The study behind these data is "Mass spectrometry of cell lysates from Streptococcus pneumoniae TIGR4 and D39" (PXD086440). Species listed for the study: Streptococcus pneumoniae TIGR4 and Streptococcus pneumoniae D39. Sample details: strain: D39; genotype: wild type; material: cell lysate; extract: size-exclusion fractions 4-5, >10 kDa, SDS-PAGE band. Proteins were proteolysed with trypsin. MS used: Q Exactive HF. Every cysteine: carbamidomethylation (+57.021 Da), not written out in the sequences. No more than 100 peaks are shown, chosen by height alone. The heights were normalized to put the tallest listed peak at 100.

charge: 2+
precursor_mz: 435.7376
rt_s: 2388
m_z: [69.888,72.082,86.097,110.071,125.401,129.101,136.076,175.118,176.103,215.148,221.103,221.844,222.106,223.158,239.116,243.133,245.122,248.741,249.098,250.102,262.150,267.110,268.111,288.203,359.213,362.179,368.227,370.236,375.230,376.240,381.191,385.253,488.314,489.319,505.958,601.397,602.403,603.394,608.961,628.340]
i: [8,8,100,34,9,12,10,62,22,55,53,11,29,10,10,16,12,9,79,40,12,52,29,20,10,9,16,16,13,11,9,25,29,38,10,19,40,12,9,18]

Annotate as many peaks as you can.
175.118 → y1
288.203 → y2
385.253 → y3
628.340 → y5
243.133 → b2
368.227 → y3-NH3
86.097 → imm(L/I)

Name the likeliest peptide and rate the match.
* LEENPLR	0.95

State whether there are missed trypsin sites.
No missed cleavages.

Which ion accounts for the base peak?
Peak m/z 86.097 -> imm(L/I): the immonium ion of leucine or isoleucine.

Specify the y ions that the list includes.
y1, y2, y3 and y5.